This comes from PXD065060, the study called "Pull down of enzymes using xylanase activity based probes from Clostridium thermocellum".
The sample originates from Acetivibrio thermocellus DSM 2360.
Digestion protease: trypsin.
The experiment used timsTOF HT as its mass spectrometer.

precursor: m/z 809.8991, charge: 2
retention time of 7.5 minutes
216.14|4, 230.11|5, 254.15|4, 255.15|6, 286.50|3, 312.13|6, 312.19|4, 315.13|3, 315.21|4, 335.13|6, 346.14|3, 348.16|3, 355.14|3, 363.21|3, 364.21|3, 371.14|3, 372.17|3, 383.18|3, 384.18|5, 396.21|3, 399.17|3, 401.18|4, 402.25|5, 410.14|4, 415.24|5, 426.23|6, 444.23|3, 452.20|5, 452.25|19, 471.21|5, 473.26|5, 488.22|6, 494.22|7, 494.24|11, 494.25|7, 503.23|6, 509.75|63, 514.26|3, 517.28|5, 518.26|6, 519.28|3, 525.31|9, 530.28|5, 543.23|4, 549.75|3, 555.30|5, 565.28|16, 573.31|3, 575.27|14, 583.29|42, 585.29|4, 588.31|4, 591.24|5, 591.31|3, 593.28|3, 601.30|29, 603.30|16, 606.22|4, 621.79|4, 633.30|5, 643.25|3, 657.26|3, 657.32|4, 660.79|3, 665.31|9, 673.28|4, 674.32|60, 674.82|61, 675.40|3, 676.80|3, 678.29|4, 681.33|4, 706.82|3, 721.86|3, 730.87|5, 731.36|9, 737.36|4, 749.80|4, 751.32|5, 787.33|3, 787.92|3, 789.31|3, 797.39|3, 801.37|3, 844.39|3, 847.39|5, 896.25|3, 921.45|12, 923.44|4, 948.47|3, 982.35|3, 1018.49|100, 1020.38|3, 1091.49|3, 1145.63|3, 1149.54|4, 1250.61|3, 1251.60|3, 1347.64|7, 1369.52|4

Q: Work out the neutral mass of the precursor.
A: The m/z less the proton mass (1.00728), all multiplied by 2, is 1617.784 Da.

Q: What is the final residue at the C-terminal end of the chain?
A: Arginine, written R.

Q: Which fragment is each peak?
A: 402.25: y_3; 517.28: y_4; 737.36: y_6; 921.45: y_8; 1018.49: y_9; 509.75: y_9²⁺; 1149.54: y_10; 575.27: y_10²⁺; 1250.61: y_11; 1347.64: y_12; 674.32: y_12²⁺; 730.87: y_13²⁺; 601.30: b_6; 665.31: y_12-H2O²⁺; 721.86: y_13-H2O²⁺; 254.15: b_3-H2O; 452.25: b_5-H2O; 583.29: b_6-H2O; 573.31: a_6; 312.19: int(LPT); 674.82: y_12²⁺ isotope; 1251.60: y_11 isotope

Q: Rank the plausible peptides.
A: ASLPTMPPSGYDQVR (confidence 99%)

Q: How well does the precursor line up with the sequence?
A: By calculation the m/z is 809.8983, which means an error of +1.0 ppm.

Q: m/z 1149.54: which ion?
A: Ion: y_10. m/z: 1149.54. Corresponds to the last 10 residues (MPPSGYDQVR), charge 1+.

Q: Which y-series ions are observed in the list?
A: y3, y4, y6, y8, y9, y10, y11, y12 and y13.

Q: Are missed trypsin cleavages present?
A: No.